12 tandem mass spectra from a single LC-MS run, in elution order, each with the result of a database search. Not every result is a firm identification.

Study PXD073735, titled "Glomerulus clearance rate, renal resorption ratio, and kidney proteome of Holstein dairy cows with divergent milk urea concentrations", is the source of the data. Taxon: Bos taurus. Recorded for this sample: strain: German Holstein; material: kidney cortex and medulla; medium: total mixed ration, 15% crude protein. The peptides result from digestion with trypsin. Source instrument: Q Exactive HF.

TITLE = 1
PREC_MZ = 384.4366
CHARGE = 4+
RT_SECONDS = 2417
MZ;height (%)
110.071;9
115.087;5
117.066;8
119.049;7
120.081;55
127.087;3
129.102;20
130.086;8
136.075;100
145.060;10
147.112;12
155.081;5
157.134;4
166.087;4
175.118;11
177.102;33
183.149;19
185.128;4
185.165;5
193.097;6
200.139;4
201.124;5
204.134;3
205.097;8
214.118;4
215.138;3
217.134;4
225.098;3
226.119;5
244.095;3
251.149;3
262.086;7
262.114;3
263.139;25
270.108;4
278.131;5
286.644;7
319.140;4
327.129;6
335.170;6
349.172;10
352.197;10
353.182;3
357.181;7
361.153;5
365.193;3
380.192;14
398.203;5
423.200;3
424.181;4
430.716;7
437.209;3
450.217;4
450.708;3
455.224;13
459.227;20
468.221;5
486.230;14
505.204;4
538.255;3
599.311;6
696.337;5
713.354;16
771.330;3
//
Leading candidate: KGPN[Deamidated]GYGFNLHSDK
Probability: 95%
Chemical formula: C68H99N19O22
Mass error: -2.5 ppm
Share of listed intensity explained: 66%
Explained peaks:
- y1, 147.112
- y3, 349.172
- y4, 486.230
- y5, 599.311
- y6, 713.354
- y6^2, 357.181
- y7^2, 430.716
- y8^2, 459.227
- b4, 398.203
- b5, 455.224
- y1-18, 129.102
- y1-17, 130.086
- y4-18, 468.221
- y8-18^2, 450.217
- y8-17^2, 450.708
- b4-18, 380.192
- b5-18, 437.209
- internal GP-28, 127.087
- internal GP, 155.081
- internal GF-28, 177.102
- internal GF, 205.097
- internal HS, 225.098
- internal LH, 251.149
- internal GPN[Deamidated], 270.108
- internal GFN, 319.140
- internal GPN[Deamidated]G, 327.129
- internal NLH, 365.193
- H immonium, 110.071
- F immonium, 120.081
- Y immonium, 136.075

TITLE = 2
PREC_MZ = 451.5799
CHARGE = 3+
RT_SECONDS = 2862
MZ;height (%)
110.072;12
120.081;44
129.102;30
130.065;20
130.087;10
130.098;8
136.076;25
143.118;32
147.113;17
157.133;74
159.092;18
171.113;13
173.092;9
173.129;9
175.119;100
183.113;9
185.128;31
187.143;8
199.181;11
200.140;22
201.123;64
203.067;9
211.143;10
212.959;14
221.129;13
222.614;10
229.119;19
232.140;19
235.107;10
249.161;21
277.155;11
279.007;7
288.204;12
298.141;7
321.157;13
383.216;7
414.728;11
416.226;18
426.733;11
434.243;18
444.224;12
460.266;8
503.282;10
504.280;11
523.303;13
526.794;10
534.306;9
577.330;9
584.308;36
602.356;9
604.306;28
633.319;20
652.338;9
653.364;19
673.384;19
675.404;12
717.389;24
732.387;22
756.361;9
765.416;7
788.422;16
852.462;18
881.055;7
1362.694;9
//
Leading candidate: AIDSLSIEKGYR selected as M+1
Probability: 99%
Chemical formula: C59H98N16O20
Share of listed intensity explained: 31%
Explained peaks:
- y1, 175.119
- y4, 523.303
- y5, 652.338
- y6, 765.416
- y6^2, 383.216
- y7, 852.462
- y7^2, 426.733
- y9^2, 526.794
- y10^2, 584.308
- b2, 185.128
- y2-17, 321.157
- a2, 157.133
- Y immonium, 136.076

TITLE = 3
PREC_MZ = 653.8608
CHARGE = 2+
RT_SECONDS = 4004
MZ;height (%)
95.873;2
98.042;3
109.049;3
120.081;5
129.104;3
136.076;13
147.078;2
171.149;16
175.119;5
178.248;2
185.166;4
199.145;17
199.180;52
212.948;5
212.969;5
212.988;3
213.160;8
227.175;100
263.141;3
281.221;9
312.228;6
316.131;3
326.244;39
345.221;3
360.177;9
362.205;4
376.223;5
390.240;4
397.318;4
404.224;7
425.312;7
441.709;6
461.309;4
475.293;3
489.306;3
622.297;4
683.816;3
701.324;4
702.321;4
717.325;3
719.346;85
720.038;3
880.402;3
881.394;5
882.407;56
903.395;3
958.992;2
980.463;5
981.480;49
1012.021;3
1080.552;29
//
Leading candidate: LLVVYPW[Dioxidation]TQR
Probability: 90%
Chemical formula: C62H95N15O16
Mass error: -0.8 ppm
Share of listed intensity explained: 85%
Explained peaks:
- y1, 175.119
- y3, 404.224
- y4, 622.297
- y5, 719.346
- y5^2, 360.177
- y6, 882.407
- y6^2, 441.709
- y7, 981.480
- y8, 1080.552
- b2, 227.175
- b3, 326.244
- b4, 425.312
- y5-17, 702.321
- a2, 199.180
- a4, 397.318
- internal VV-28, 171.149
- internal LV-28, 185.166
- internal VV, 199.145
- internal LV, 213.160
- internal VY, 263.141
- internal LVV, 312.228
- internal PW[Dioxidation], 316.131
- internal VVY, 362.205
- internal LVVY, 475.293
- Y immonium, 136.076

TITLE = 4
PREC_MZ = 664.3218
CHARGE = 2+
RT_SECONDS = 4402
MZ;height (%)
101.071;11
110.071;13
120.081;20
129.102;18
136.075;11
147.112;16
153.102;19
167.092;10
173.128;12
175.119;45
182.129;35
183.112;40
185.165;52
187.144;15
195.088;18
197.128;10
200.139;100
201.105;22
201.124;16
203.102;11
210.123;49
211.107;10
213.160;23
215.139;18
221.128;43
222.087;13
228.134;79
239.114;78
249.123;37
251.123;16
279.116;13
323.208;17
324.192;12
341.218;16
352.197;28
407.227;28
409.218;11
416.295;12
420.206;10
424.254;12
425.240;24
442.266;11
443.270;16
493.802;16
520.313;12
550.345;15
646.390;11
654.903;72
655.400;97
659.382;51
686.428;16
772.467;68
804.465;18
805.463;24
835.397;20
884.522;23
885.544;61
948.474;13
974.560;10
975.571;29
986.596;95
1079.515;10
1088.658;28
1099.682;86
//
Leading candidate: TFMLAASWN[Deamidated]GTK
Probability: 65%
Explained peaks:
- y1, 147.112
- y4, 420.206
- y8, 835.397
- y9, 948.474
- y10, 1079.515
- b2, 249.123
- y1-18, 129.102
- a2, 221.128
- F immonium, 120.081

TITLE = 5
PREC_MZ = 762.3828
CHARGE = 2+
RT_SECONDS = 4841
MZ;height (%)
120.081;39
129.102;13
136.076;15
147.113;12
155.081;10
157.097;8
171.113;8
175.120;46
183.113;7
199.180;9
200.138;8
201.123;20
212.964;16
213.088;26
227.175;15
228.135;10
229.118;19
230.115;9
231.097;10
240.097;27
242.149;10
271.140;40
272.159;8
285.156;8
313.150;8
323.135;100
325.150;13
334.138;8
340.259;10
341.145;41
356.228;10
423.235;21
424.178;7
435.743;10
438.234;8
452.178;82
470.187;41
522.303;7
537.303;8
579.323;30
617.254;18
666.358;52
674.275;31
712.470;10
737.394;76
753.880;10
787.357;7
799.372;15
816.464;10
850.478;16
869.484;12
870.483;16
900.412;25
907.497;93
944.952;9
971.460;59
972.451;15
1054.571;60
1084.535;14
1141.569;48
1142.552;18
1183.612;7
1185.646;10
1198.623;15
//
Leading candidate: AN[Ammonia-loss]ATEFGLASGVFTR
Probability: 70%
Explained peaks:
- y1, 175.120
- y3, 423.235
- y4, 522.303
- y5, 579.323
- y6, 666.358
- y7, 737.394
- y8, 850.478
- y9, 907.497
- y10, 1054.571
- y11, 1183.612
- b3, 240.097
- b4, 341.145
- b5, 470.187
- b6, 617.254
- b7, 674.275
- b8, 787.357
- b4-18, 323.135
- b5-18, 452.178
- a4, 313.150
- internal GV-28, 129.102
- internal GV, 157.097
- internal GL, 171.113
- internal TE-18, 213.088
- internal TE, 231.097
- internal GLA, 242.149
- internal LAS, 272.159
- internal EFG, 334.138
- F immonium, 120.081

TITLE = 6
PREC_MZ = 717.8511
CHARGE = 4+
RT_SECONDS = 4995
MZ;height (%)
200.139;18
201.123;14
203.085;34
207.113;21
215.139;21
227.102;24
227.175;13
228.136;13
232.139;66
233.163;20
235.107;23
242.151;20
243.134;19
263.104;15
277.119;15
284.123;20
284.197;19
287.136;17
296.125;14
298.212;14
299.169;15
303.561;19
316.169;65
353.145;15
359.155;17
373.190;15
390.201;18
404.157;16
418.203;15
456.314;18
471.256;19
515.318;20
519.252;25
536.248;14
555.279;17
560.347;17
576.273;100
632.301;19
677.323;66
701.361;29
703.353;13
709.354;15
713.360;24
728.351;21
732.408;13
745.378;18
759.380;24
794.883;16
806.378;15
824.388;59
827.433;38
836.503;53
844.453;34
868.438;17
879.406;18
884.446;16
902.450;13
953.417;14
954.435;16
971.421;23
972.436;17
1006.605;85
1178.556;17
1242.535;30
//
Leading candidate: LFENQLVGPESIANIGDVM[Oxidation]FTGTADGR selected as M+1
Probability: 75%
Lower-ranked matches: LFENQLVGPESIAN[Deamidated]IGDVM[Oxidation]FTGTADGR, 15%
Explained peaks (top candidate):
- y2, 232.139
- y4, 418.203
- y5, 519.252
- y6, 576.273
- y7, 677.323
- y8, 824.388
- y9, 971.421
- y12, 1242.535
- b3, 390.201
- b5, 632.301
- b7, 844.453
- y8-18, 806.378
- y9-18, 953.417
- b7-17, 827.433
- b8-17, 884.446
- a2, 233.163
- internal GPE, 284.123
- internal IAN, 299.169

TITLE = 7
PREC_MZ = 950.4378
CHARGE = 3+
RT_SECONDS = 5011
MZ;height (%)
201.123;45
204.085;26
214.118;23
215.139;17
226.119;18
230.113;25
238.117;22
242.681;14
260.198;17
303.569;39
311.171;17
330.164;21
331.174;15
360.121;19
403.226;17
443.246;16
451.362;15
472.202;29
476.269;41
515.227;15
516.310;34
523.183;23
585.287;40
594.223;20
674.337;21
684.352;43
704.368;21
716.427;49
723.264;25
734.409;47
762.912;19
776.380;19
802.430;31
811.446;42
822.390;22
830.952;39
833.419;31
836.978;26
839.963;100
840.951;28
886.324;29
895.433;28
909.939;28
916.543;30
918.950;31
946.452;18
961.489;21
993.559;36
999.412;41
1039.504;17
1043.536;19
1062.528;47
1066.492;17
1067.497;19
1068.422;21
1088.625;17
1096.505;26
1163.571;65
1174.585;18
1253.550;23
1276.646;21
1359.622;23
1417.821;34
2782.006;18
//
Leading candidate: SIPDMYAEYLM[Oxidation]AN[Deamidated]GLTTQEEVSEIK
Probability: 80%
Lower-ranked matches: SIPDM[Oxidation]YAEYLMANGLTTQEEVSEIK selected as M+1, 5%
Explained peaks (top candidate):
- y2, 260.198
- y4, 476.269
- y7, 833.419
- y8, 961.489
- y9, 1062.528
- y10, 1163.571
- y11, 1276.646
- b2, 201.123

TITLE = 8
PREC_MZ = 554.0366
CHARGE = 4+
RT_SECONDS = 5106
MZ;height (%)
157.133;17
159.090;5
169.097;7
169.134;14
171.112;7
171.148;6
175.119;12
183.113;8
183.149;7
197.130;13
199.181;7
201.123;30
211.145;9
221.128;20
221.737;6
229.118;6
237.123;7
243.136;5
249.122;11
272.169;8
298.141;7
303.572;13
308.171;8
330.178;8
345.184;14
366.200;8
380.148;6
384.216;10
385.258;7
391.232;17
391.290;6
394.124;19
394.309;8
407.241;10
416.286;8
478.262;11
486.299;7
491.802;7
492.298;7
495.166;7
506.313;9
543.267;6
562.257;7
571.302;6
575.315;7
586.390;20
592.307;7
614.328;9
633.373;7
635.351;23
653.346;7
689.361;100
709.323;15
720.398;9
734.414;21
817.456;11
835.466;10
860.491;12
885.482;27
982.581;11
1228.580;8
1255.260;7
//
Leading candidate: GLHVVEVTYDDVPVPNSPFK selected as M+1
Probability: 99%
Chemical formula: C102H154N24O31
Share of listed intensity explained: 41%
Explained peaks:
- y3, 391.232
- y4, 478.262
- y5, 592.307
- y6, 689.361
- y6^2, 345.184
- y8, 885.482
- b2, 171.112
- b3, 308.171
- b4, 407.241
- b5, 506.313
- b6, 635.351
- b7, 734.414
- b8, 835.466
- b11, 1228.580
- b8-18, 817.456
- internal YDD, 394.124

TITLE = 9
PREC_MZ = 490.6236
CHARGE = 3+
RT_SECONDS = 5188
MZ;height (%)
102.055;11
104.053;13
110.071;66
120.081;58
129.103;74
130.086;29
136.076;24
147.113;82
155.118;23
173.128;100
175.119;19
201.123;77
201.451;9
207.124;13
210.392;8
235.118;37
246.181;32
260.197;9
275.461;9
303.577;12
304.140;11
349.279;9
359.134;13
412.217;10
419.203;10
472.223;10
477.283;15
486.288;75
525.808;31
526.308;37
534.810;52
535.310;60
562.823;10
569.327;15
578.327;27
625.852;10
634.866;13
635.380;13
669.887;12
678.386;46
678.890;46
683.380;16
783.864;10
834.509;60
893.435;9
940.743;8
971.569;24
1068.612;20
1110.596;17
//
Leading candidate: LSLSPHGTFLGLVK selected as M+1
Probability: 99%
Chemical formula: C69H113N17O18
Share of listed intensity explained: 79%
Explained peaks:
- y1, 147.113
- y2, 246.181
- y8, 834.509
- y9, 971.569
- y9^2, 486.288
- y10, 1068.612
- y10^2, 534.810
- y11^2, 578.327
- y12^2, 634.866
- y13^2, 678.386
- b2, 201.123
- b11, 1110.596
- y1-18, 129.103
- y1-17, 130.086
- y9-18^2, 477.283
- y10-18^2, 525.808
- y11-18^2, 569.327
- a2, 173.128
- internal PH-28, 207.124
- internal PH, 235.118
- H immonium, 110.071
- F immonium, 120.081
- y10-18^2+i, 526.308
- y10^2+i, 535.310
- y13^2+i, 678.890

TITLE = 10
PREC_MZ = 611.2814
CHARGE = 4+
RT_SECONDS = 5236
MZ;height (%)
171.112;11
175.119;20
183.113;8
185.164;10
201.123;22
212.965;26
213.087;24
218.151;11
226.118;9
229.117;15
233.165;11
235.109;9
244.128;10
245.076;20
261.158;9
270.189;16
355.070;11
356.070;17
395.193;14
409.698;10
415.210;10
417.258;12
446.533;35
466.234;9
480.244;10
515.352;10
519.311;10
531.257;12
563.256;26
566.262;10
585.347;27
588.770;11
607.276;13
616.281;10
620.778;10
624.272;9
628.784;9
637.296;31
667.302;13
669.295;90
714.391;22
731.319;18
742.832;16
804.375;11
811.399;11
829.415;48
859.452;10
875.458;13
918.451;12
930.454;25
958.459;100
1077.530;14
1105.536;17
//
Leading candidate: LRFPAEDEFPDLSGHN[Deamidated]NHM[Oxidation]AK
Probability: 80%
Lower-ranked matches: LRFPAEDEFPDLSGHNN[Deamidated]HM[Oxidation]AK, 10%; LRFPAEDEFPDLSGHN[Deamidated]NH[Oxidation]MAK, 5%
Explained peaks (top candidate):
- y2, 218.151
- y5, 616.281
- y6, 731.319
- y10^2, 563.256
- y11^2, 620.778
- y12^2, 669.295
- y12^3, 446.533
- y13^2, 742.832
- b2, 270.189
- b3, 417.258
- b5, 585.347
- b6, 714.391
- b7, 829.415
- b7^2, 415.210
- b8, 958.459
- b9, 1105.536
- y2-17, 201.123
- y7-64, 804.375
- y10-64^2, 531.257
- y11-64^2, 588.770
- y12-64^2, 637.296
- b7-18, 811.399
- a9, 1077.530
- internal PD, 213.087
- internal DL, 229.117
- internal ED, 245.076
- internal PDLSGH, 607.276

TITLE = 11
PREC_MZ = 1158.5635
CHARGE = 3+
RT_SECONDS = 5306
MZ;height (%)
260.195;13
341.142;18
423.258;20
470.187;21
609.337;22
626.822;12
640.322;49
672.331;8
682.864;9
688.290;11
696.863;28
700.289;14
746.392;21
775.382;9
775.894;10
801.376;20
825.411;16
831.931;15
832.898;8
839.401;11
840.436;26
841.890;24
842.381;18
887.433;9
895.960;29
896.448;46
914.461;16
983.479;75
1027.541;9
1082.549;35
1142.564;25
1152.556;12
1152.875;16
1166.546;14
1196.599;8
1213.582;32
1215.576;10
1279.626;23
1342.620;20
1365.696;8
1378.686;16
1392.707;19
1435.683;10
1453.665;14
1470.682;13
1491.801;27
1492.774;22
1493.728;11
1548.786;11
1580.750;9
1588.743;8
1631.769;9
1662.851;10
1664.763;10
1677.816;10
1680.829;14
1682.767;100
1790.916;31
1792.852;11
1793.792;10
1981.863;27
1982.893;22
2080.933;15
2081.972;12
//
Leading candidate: LPSC[Propionamide]SLEIIDHIVGNQPDQEMVSASEWYLK selected as M+1
Probability: 98%
Chemical formula: C153H238N38O50S2
Share of listed intensity explained: 77%
Explained peaks:
- y2, 260.195
- y3, 423.258
- y4, 609.337
- y6, 825.411
- y7, 896.448
- y8, 983.479
- y9, 1082.549
- y10, 1213.582
- y11, 1342.620
- y12, 1470.682
- y14, 1682.767
- y14^2, 841.890
- y17, 1981.863
- y18, 2080.933
- y28^2, 1631.769
- b6, 672.331
- b7, 801.376
- b8, 914.461
- b9, 1027.541
- b10, 1142.564
- b11, 1279.626
- b11^2, 640.322
- b12, 1392.707
- b12^2, 696.863
- b13, 1491.801
- b13^2, 746.392
- b14, 1548.786
- b15, 1662.851
- b15^2, 831.931
- b16, 1790.916
- b16^2, 895.960
- y12-17, 1453.665
- y14-18, 1664.763
- y14-18^2, 832.898
- y15-18, 1792.852
- y15-17, 1793.792
- b16-17^2, 887.433
- precursor-17^3, 1152.556
- internal QPD, 341.142
- internal PDQE, 470.187
- internal PSC[Propionamide]SLE, 688.290
- internal PDQEMV, 700.289

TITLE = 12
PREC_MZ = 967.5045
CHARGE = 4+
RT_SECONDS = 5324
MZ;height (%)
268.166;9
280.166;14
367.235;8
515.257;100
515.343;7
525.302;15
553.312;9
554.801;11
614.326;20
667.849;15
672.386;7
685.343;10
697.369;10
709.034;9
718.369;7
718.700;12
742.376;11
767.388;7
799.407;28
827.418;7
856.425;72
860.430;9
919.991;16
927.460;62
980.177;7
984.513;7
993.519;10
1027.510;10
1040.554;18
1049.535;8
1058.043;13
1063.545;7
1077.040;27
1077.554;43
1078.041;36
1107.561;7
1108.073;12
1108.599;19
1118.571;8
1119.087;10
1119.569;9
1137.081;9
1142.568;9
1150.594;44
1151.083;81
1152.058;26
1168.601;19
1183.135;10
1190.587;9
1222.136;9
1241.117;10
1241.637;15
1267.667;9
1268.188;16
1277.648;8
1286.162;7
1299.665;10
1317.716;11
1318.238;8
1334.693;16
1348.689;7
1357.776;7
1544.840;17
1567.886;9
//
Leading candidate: WPGVLPAGHVIHEPTSLM[Oxidation]DVFPTVVQLAGGQVPQDR selected as M+3
Probability: 85%
Chemical formula: C175H271N47O50S
Share of listed intensity explained: 47%
Explained peaks:
- y4, 515.257
- y5, 614.326
- y6, 742.376
- y7, 799.407
- y8, 856.425
- y9, 927.460
- y10, 1040.554
- y11, 1168.601
- y12, 1267.667
- y21^2, 1137.081
- b5, 553.312
- b13^2, 697.369
- b19^2, 1027.510
- b19^3, 685.343
- b20^2, 1077.040
- b20^3, 718.369
- b21^2, 1150.594
- b21^3, 767.388
- b25^2, 1348.689
- internal PGVL, 367.235
- internal PTVVQ, 525.302
- b20^3+i, 718.700